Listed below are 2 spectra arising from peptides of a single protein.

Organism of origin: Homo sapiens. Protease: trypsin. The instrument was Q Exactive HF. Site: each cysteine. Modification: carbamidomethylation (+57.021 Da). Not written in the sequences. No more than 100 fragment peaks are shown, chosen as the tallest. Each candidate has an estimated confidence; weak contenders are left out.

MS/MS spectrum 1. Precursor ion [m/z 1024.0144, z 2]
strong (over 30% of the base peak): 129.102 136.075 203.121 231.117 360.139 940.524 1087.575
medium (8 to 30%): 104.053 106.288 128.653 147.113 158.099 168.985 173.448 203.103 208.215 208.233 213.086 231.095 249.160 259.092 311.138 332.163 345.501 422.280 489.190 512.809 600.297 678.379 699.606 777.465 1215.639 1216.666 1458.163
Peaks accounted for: {"147.11": "y1+ +K", "422.28": "y3+ +FK", "777.47": "y6+ +VQQ", "940.52": "y7+ +Y", "1087.58": "y8+ +F", "1215.64": "y9+ +Q", "231.12": "b2+ +MV", "332.16": "b3+ +T", "129.10": "y1-H2O+", "203.12": "a2+", "259.09": "int(EE)", "311.14": "int(FY)", "360.14": "int(TEE)", "104.05": "M immonium", "136.08": "Y immonium"}
Potential peptides:
#1 MVTEEEIQFYVQQFKK [99%]

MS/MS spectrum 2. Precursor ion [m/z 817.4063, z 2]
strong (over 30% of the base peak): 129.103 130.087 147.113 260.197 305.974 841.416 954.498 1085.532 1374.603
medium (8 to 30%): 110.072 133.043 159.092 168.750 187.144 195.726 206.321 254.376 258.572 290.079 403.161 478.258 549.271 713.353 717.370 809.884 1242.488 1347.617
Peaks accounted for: {"147.11": "y1+ +K", "260.20": "y2+ +L", "549.27": "y4+ +CE", "717.37": "y12++", "713.35": "b7+", "841.42": "b8+ +Q", "954.50": "b9+ +L", "1085.53": "b10+ +M", "1374.60": "b12+ +CE", "129.10": "y1-H2O+", "130.09": "y1-NH3+", "290.08": "int(CE)", "403.16": "int(CEL)", "133.04": "C(cam) immonium"}
Potential peptides:
#1 AERDGLAQLMCELK [99%]

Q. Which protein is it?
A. Bifunctional epoxide hydrolase 2 (EPHX2, P34913).

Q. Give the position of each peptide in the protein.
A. AERDGLAQLMCELK (131-144), MVTEEEIQFYVQQFKK (441-456).

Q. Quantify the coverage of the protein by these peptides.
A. The sequence coverage is 30 of 555 residues, equal to 5%.